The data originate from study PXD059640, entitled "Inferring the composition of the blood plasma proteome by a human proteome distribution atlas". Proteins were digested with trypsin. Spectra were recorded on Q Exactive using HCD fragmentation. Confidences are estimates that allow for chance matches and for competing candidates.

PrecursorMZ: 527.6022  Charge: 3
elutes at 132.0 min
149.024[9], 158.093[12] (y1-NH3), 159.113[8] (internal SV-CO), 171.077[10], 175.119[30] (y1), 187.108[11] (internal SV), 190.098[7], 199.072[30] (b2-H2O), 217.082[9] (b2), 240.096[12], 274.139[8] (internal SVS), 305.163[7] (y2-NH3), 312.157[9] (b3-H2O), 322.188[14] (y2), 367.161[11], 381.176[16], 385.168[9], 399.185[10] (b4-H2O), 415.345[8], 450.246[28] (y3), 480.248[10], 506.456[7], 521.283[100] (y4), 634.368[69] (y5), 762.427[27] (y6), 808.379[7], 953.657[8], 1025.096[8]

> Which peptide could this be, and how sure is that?
  ESISVSSEQLAQFR [very strong]

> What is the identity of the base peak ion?
Ion y4 is the peak at m/z 521.283: the last 4 residues (AQFR), charge 1+.

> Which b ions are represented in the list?
b2.

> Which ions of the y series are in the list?
y1, y2, y3, y4, y5 and y6.

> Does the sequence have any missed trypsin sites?
Zero.